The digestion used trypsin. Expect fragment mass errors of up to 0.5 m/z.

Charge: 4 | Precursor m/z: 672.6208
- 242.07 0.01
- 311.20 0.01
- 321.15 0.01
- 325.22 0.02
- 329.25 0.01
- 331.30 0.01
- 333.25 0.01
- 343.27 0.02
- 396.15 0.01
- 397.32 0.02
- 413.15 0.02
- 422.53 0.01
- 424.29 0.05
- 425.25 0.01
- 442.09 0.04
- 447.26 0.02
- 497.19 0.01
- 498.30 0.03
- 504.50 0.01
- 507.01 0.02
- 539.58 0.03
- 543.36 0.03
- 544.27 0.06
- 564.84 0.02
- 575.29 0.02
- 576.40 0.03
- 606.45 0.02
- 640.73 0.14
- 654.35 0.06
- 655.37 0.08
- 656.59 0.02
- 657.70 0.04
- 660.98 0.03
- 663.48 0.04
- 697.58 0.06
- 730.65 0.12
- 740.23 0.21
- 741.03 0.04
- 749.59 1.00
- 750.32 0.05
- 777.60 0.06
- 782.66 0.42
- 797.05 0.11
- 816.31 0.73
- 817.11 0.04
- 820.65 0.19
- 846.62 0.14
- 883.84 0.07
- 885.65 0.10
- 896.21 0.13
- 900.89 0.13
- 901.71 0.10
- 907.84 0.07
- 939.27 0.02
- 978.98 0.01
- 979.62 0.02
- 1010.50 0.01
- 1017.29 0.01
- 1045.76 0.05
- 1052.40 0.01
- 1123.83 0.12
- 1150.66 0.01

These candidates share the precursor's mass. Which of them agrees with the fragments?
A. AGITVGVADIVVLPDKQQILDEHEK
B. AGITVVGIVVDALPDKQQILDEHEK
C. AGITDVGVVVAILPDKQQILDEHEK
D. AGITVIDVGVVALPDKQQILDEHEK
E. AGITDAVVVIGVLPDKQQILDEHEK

Best fit: A

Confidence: almost certain
Peak annotations: y3 413.15; y12^2 740.23; y13^2 797.05; y14^2 846.62; y15^2 896.21; y18^2 1045.76; y18^3 697.58; y19^3 730.65; y20^2 1123.83; y20^3 749.59; y21^3 782.66; y22^3 816.31; b4 343.27; b4-18 325.22; b5-18 424.29; b5-18 iso1 425.25